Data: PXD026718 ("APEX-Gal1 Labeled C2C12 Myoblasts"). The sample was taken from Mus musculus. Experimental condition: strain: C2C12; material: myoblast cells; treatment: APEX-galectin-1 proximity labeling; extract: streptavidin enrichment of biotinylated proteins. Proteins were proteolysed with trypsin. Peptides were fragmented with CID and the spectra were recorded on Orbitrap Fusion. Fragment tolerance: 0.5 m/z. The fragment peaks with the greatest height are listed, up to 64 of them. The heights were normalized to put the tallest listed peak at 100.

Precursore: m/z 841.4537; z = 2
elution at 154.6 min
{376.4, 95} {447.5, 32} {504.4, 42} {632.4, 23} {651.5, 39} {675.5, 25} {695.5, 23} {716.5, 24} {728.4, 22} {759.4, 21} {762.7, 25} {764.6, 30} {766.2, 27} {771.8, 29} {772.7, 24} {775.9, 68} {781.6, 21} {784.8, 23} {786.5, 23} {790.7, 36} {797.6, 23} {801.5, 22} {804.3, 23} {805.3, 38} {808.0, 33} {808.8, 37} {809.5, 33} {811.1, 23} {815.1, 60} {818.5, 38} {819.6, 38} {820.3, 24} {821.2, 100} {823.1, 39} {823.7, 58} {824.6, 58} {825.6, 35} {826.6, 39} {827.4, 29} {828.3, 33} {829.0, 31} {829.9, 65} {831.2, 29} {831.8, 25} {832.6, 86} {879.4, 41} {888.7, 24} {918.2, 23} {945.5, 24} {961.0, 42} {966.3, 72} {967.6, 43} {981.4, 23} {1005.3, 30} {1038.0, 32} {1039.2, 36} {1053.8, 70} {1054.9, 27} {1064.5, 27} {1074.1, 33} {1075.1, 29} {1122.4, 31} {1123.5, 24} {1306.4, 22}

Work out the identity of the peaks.
ion	m/z
y1 +K[+229.1629]	376.4
y2 +Q	504.4
y3 +F	651.5
y4 +L	764.6
b7-17	786.5
prec-18(2+)	832.6

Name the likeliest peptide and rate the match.
- LFDALNEDLFQK[+229.1629] 99%

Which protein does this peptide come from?
Heat shock 70 kDa protein 13 (Hspa13, Q8BM72), residues 369 to 380.

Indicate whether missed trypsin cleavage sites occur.
Count: 0.